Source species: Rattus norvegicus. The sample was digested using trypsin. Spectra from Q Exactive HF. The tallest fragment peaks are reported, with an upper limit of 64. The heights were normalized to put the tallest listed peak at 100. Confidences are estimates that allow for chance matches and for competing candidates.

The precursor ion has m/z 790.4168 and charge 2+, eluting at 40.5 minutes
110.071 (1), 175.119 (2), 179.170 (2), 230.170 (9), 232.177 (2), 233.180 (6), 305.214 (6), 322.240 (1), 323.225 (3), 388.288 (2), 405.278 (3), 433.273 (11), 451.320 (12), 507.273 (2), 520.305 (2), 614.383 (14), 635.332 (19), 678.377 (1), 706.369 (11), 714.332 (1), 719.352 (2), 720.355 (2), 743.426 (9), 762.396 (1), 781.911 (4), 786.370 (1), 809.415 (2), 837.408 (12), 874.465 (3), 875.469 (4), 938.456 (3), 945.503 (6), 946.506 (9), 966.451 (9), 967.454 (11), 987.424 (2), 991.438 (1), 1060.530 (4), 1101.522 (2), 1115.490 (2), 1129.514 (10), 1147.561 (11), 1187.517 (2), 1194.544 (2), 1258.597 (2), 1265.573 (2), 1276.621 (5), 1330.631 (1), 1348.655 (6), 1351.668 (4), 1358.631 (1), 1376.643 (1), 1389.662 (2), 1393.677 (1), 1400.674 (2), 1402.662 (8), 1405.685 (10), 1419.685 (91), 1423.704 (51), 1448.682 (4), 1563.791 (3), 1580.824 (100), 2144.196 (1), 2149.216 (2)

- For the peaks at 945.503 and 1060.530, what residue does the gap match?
  Measured gap 115.027 versus residue mass 115.027: a match to asparagine (N) with deamidation.

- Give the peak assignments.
  305.214  intact tag
405.278  a1
433.273  b1
451.320  y1
520.305  b2
614.383  y2
635.332  b3
678.377  a4
706.369  b4
743.426  y3
781.911  prec-NH3^2
809.415  a5
837.408  b5
874.465  y4
938.456  a6
945.503  y5
966.451  b6
1060.530  y6
1101.522  a7
1129.514  b7
1147.561  y7

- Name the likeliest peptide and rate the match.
  (tmtpro)-QSN(deam)AMEYK(tmtpro)
Confidence: confident, 99%
Alternatives: nothing close